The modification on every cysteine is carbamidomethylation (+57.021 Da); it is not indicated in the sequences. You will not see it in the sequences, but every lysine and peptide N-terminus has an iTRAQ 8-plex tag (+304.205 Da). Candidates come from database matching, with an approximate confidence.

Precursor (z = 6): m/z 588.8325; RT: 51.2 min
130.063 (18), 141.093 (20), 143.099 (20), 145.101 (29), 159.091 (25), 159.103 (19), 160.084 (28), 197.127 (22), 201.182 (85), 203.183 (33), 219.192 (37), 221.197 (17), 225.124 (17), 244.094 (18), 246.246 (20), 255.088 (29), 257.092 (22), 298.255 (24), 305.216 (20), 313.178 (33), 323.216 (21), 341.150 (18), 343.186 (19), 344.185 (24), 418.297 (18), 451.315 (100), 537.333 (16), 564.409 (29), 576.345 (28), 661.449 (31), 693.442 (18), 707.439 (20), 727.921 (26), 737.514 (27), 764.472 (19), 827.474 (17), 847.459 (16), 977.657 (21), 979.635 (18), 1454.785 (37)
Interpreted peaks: 451.315 y1, 693.442 y3, 764.472 y4, 737.514 b1, 979.635 b3, 576.345 b5^2, 1454.785 b8
Call: KLEGDSTDLSDQIAELQAQIAELK [0.90]
Chemical formula: C132[13C]21H259N38[15N]3O52
Intensity explained: 23%
Bond coverage: 7 of 23
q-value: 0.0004
Measured neutral mass: 3526.951 Da
Residues whose order the peaks leave open: L2-E3, G4-D5, S6-D8, L9-I20, E22-L23

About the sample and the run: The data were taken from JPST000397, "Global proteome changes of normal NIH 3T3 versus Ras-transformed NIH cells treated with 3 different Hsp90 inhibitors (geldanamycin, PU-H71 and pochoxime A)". The sample was prepared from Mus musculus. Sample details: material: cultured fibroblast cells; time: 24 h treatment; medium: DMEM with 10% fetal bovine serum; mixed in run: normal NIH-3T3 and Ras-transformed NIH-3T3 cells treated with vehicle (DMSO), geldanamycin, PU-H71 or pochoxime A. The protein sample was treated with trypsin for digestion. Acquisition instrument: TripleTOF 5600.